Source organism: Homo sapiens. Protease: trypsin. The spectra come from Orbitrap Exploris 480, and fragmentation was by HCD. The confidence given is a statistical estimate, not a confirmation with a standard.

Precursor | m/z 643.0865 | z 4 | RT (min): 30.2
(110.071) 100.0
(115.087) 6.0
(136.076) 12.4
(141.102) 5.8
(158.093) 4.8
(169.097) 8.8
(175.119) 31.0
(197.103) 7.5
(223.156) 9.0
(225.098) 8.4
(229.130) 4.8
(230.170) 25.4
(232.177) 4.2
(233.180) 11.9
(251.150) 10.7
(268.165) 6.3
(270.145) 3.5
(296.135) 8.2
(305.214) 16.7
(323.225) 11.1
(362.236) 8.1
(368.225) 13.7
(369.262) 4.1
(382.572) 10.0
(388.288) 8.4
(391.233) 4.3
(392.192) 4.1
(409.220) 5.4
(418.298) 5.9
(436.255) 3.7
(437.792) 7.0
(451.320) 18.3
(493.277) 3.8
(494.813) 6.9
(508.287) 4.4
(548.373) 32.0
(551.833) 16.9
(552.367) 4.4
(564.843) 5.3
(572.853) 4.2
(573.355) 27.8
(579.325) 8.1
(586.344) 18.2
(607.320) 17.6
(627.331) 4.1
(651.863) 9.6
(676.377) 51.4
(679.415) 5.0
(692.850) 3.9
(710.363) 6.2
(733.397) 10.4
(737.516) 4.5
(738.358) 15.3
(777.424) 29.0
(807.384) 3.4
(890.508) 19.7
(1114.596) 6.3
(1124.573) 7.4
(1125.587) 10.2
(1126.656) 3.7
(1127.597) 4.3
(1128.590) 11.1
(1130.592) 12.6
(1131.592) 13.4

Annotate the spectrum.
* 110.071 = immonium H
* 676.377 = y6
* 175.119 = y1
* 777.424 = y7
* 890.508 = y8
* 551.833 = b4++
* 305.214 = tag ion
* 368.225 = b4+++
* 136.076 = immonium Y
* 251.150 = internal-HL
* 223.156 = internal-HL-CO
* 169.097 = internal-PA
* 225.098 = internal-SH
* 296.135 = internal-ASH
* 579.325 = y5
* 197.103 = internal-SH-CO
* 437.792 = b2++
* 494.813 = b3++
* 1114.596 = y10
* 268.165 = internal-PAV
* 141.102 = internal-PA-CO
* 409.220 = y3
* 158.093 = y1-NH3
* 229.130 = y2-NH3
* 737.516 = b1
* 508.287 = y4
* 369.262 = b1++
* 627.331 = b5++
* 392.192 = y3-NH3
* 692.850 = b6++
* 270.145 = internal-TPA

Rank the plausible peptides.
(tmtpro)-K(tmtpro)HNNC(triox)MASHLTPAVYAR
Estimated probability: 90%

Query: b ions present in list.
b1, b2, b3, b4, b5 and b6.

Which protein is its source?
Creatine kinase U-type, mitochondrial (CKMT1A, P12532), residues 58 to 74.

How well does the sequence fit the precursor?
The theoretical value, m/z 643.0869, yields a relative error of -0.7 ppm.